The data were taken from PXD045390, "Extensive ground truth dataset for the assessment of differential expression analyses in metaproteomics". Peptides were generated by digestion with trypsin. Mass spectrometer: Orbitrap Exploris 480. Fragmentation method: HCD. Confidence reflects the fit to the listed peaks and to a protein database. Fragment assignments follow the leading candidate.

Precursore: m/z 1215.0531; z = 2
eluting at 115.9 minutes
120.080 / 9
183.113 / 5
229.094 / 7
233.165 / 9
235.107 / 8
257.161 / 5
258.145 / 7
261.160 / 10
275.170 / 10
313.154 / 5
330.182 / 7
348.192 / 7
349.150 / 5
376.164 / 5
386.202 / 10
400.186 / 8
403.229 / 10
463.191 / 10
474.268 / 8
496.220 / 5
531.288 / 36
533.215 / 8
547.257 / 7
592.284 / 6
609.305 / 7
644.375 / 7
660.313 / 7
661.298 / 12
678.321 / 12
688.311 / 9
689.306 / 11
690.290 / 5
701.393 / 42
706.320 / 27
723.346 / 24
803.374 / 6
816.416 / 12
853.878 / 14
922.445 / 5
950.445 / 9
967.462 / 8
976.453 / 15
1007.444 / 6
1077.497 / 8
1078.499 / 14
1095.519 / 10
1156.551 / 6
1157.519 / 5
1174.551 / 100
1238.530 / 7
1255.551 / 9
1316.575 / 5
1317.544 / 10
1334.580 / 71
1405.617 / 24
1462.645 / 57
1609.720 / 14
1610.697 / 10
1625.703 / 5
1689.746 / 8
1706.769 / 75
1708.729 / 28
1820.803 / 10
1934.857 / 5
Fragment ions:
| m/z | ion |
|---|---|
| 275.170 | y2 |
| 403.229 | y3 |
| 474.268 | y4 |
| 531.288 | y5 |
| 644.375 | y6 |
| 701.393 | y7 |
| 816.416 | y8 |
| 976.453 | y9 |
| 1077.497 | y10 |
| 1174.551 | y11 |
| 1334.580 | y12 |
| 1405.617 | y13 |
| 1462.645 | y14 |
| 1609.720 | y15 |
| 1706.769 | y16 |
| 853.878 | y16²⁺ |
| 1820.803 | y17 |
| 1934.857 | y18 |
| 261.160 | b2 |
| 348.192 | b3 |
| 609.305 | b5 |
| 723.346 | b6 |
| 967.462 | b8 |
| 1095.519 | b10 |
| 1255.551 | b11 |
| 257.161 | y2-H2O |
| 258.145 | y2-NH3 |
| 386.202 | y3-NH3 |
| 1156.551 | y11-H2O |
| 1157.519 | y11-NH3 |
| 1316.575 | y12-H2O |
| 1317.544 | y12-NH3 |
| 1689.746 | y16-NH3 |
| 330.182 | b3-H2O |
| 592.284 | b5-NH3 |
| 706.320 | b6-NH3 |
| 803.374 | b7-NH3 |
| 950.445 | b8-NH3 |
| 1078.499 | b10-NH3 |
| 1238.530 | b11-NH3 |
| 233.165 | a2 |
| 229.094 | int. NN |
| 235.107 | int. FS |
| 349.150 | int. SFN |
| 376.164 | int. FNN |
| 463.191 | int. SFNN |
| 496.220 | int. FSFN |
| 533.215 | int. PFGAC[+57.0215] |
| 120.080 | imm F |
Best hit: LFSFNNPFGAC[+57.0215]PTC[+57.0215]DGLGAQQK (confidence 0.99)
Chemical formula: C106H157N29O33S2; Calculated mass: 2428.0940 Da; Mass error: -1.0 ppm; Intensity explained: 86%; Bond coverage: 19 of 21; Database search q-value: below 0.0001